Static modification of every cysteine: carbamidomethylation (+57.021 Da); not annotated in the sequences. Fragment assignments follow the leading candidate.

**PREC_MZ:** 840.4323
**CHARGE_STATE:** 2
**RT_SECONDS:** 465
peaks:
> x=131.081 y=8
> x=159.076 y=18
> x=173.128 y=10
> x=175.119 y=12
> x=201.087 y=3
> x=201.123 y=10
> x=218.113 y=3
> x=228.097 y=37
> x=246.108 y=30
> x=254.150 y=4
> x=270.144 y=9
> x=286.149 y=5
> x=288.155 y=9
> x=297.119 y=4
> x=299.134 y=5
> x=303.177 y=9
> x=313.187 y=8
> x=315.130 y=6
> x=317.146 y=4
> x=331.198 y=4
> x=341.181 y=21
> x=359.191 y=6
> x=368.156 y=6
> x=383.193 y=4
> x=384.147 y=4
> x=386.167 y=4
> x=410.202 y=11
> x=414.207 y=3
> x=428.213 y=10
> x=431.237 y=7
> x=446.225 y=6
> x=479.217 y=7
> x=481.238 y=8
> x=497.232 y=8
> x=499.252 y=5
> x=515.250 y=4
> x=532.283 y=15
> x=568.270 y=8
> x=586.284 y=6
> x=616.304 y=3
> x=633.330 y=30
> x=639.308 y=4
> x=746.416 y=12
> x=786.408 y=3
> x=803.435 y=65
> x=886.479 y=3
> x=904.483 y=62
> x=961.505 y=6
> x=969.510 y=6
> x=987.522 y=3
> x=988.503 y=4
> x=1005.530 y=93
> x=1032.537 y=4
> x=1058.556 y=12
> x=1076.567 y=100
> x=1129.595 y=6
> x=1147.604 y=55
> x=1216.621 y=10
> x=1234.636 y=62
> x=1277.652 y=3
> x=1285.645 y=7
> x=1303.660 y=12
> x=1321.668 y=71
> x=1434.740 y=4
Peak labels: 175.119 = y1+ | 303.177 = y2+ | 431.237 = y3+ | 532.283 = y4+ | 633.330 = y5+ | 746.416 = y6+ | 803.435 = y7+ | 904.483 = y8+ | 1005.530 = y9+ | 1076.567 = y10+ | 1147.604 = y11+ | 1234.636 = y12+ | 1321.668 = y13+ | 1434.740 = y14+ | 159.076 = b2+ | 246.108 = b3+ | 359.191 = b4+ | 446.225 = b5+ | 286.149 = y2-NH3+ | 414.207 = y3-NH3+ | 616.304 = y5-NH3+ | 786.408 = y7-NH3+ | 886.479 = y8-H2O+ | 987.522 = y9-H2O+ | 988.503 = y9-NH3+ | 1058.556 = y10-H2O+ | 1129.595 = y11-H2O+ | 1216.621 = y12-H2O+ | 1303.660 = y13-H2O+ | 228.097 = b3-H2O+ | 341.181 = b4-H2O+ | 428.213 = b5-H2O+ | 515.250 = b6-H2O+ | 586.284 = b7-H2O+ | 131.081 = a2+ | 218.113 = a3+ | 331.198 = a4+ | 173.128 = internal SL-CO | 201.123 = internal SL | 270.144 = internal SLS-H2O | 288.155 = internal SLS | 317.146 = internal SSAA
First choice: SASLSSAATTGLTTQQR 99%
Modified residues: none
Theoretical neutral mass: 1678.8486 Da
Precursor mass error: +0.9 ppm
Backbone bonds with an ion: 15 of 16
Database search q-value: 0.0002
Order not fixed by the main ion series: S1-A2

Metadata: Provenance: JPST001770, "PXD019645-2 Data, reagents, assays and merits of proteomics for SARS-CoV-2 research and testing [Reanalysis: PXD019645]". Proteins were digested with trypsin. Spectra were acquired on Orbitrap Fusion Lumos.